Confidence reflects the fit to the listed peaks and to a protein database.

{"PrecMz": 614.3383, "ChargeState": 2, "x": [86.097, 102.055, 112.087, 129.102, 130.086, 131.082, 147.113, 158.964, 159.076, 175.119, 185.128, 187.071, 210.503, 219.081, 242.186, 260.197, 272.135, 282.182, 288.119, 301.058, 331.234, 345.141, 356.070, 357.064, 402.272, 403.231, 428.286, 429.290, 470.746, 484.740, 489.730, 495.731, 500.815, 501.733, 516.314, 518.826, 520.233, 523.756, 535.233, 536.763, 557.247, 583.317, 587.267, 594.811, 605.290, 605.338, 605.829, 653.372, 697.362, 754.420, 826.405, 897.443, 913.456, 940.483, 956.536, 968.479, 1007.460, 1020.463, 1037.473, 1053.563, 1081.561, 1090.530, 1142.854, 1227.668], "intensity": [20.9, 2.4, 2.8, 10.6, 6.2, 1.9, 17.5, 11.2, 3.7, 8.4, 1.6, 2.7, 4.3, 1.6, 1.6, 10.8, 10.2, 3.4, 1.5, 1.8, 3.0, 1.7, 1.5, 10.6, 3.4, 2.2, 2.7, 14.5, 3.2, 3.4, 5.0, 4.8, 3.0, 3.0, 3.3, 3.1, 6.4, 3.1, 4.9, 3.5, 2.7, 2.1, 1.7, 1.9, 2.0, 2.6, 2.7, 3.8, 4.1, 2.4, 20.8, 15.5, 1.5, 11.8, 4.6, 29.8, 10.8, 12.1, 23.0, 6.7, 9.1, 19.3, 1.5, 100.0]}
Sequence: RDPLTNEAAIK
Match confidence: almost certain, 99%
Modified residues: none
Formula: C52H90N16O18
Calculated monoisotopic mass: 1226.6619 Da
Explained intensity: 60%
Backbone bonds with an ion: 7 of 10
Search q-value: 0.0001
From protein: NADH-quinone oxidoreductase subunit N (nuoN, A0A2K5APA2)
Residues: 154-164
Taxon: Candidatus Nitrosocaldus
Neutral mass: 1226.662 Da
Order not fixed by the main ion series: R1-D2, P3-T5
Fragment ions:
86.097: immonium L/I
102.055: immonium E
112.087: immonium R-NH3
129.102: y1-H2O
130.086: y1-NH3
147.113: y1
242.186: y2-H2O
260.197: y2
272.135: b2
331.234: y3
345.141: int. TNE
402.272: y4
484.740: b9 2+
583.317: b5
605.338: prec-H2O 2+
605.829: prec-NH3 2+
697.362: b6
826.405: b7
897.443: b8
940.483: a9
956.536: y9
968.479: b9
1053.563: y10-H2O
1081.561: b10
1227.668: prec

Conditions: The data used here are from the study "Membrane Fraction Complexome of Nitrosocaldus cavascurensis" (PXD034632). Organism(s): Candidatus Nitrosocaldus cavascurensis. The sample: material: cell membrane fraction; medium: freshwater medium with 1 mM ammonium chloride and 1 mM pyruvate; setting: bioreactor batch culture at 68 °C, pH 7.0; extract: n-dodecyl-beta-D-maltoside solubilized membrane proteins, blue-native PAGE gel bands. Digestion: trypsin. Which instrument? Q Exactive HF. Fragment m/z values are singly charged equivalents where a charge could be assigned, and as recorded otherwise.